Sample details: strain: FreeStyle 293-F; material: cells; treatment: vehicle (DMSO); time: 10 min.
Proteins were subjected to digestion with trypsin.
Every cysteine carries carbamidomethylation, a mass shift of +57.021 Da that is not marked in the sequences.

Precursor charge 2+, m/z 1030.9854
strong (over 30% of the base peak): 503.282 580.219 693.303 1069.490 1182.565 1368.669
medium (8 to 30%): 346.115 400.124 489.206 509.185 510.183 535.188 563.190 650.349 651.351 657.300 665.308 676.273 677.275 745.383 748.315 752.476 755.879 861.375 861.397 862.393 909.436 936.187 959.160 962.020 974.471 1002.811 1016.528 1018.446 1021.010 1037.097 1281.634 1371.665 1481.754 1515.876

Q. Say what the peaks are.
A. y4 = 503.282, y5 = 650.349, y8 = 1069.490, y9 = 1182.565, y10 = 1281.634, y11 = 1368.669, y12 = 1481.754, b4 = 509.185, b5 = 580.219, b6 = 693.303, b5-NH3 = 563.190, b6-NH3 = 676.273, b8-H2O = 861.397, b9-H2O = 974.471, a6 = 665.308

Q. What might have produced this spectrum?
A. AYNCAISVICCVFNELK - high, 99%

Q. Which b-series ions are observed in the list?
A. b4, b5 and b6.

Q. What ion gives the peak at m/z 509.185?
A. Assignment for m/z 509.185: b4, i.e. the first 4 residues (AYNC), charge 1+.

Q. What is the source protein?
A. DNA-dependent protein kinase catalytic subunit (PRKDC, P78527), residues 1944 to 1960.

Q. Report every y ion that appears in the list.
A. y4, y5, y8, y9, y10, y11 and y12.